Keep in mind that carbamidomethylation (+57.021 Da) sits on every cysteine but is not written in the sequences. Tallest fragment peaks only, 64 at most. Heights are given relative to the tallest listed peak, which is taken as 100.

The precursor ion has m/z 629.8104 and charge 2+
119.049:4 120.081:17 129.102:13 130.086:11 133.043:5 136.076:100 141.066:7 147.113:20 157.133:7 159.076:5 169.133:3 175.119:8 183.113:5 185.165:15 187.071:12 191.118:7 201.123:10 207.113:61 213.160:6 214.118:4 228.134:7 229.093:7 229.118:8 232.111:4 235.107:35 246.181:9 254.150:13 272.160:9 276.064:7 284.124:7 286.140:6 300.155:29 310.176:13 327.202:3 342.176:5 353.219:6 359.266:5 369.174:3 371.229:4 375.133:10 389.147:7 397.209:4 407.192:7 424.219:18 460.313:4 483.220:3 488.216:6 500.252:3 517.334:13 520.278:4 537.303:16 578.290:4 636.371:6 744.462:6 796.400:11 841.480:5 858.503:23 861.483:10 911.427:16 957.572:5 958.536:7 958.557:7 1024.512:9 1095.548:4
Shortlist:
1) YALDCVLNYK, probability 0.55
2) YALDCVINYK, probability 0.40
I/L variants: identical fragment masses.
Peak annotations, assuming the first: y1-H2O at 129.102, y1-NH3 at 130.086, imm. C(cam) at 133.043, imm. Y at 136.076, y1 at 147.113, VL-CO internal at 185.165, LD-CO internal at 201.123, a2 at 207.113, VL internal at 213.160, LN internal at 228.134, LD internal at 229.118, b2 at 235.107, DC internal at 276.064, ALD internal at 300.155, y2 at 310.176, VLN internal at 327.202, DCV internal at 375.133, LDC internal at 389.147, y3-NH3 at 407.192, y3 at 424.219, LDCV internal at 488.216, y4-NH3 at 520.278, y4 at 537.303, y5 at 636.371, y6 at 796.400, y7 at 911.427, y8 at 1024.512, y9 at 1095.548

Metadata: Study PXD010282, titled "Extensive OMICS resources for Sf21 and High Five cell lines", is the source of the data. Species in the dataset: Spodoptera frugiperda and Trichoplusia ni. Experimental condition: strain: Sf21; material: cells; extract: tryptic peptides, high pH reversed-phase prefractionated; method: MaxQuant Andromeda peak list, HCD FTMS. Proteins were digested with trypsin. Fragment m/z values are singly charged equivalents where a charge could be assigned, and as recorded otherwise.